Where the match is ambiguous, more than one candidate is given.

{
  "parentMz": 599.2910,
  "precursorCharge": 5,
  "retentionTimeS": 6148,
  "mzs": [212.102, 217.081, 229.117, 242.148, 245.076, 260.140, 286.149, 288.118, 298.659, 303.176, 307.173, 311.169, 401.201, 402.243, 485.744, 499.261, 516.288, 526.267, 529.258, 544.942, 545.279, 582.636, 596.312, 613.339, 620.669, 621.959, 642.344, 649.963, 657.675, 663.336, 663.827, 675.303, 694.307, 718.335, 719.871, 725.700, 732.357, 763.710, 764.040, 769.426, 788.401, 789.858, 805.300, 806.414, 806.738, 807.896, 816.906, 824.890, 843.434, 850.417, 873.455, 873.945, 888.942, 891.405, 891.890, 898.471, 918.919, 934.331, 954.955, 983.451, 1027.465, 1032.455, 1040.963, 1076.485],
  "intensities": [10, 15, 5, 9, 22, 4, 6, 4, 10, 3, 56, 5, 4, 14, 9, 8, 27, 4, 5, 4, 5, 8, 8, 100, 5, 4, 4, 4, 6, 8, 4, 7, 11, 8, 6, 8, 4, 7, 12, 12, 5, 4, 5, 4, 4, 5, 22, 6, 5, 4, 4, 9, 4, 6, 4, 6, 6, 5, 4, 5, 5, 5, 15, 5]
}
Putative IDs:
1) SIDEMKDADELIGHILYLEGVPNVQR plus a calcium ion in place of two protons (+37.947 Da), site not determined: 40%
Neutral mass: 2991.419 Da
Assignments: internal-PN = 212.102; internal-DE-CO = 217.081; internal-ID = 229.117; internal-DE = 245.076; internal-MK = 260.140; y2-NH3 = 286.149; y5-NH3²⁺ = 298.659; y2 = 303.176; y5²⁺ = 307.173; internal-VPN = 311.169; y3 = 402.243; y4-NH3 = 499.261; y4 = 516.288; y14³⁺ = 544.942; y14³⁺ iso1 = 545.279; y15³⁺ = 582.636; y5-NH3 = 596.312; y5 = 613.339; y11²⁺ = 663.336; y12²⁺ = 719.871; y20³⁺ = 763.710; y20³⁺ iso1 = 764.040; y7 = 769.426; y13²⁺ = 788.401; y21³⁺ = 806.414; y14-H2O²⁺ = 807.896; y14²⁺ = 816.906; y15²⁺ = 873.455

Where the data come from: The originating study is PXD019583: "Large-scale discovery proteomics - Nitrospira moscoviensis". Sampled organism(s): Nitrospira moscoviensis. Experimental condition: run type: fraction series; strain: M-1; genome: NZ_CP011801.1; material: cells; medium: NOB mineral salts medium with nitrite; setting: membrane bioreactor, steady state; extract: soluble protein fraction, high pH reversed-phase fractionated; fraction: high pH fraction 6. Proteolysis was carried out with trypsin. Measured on Q Exactive.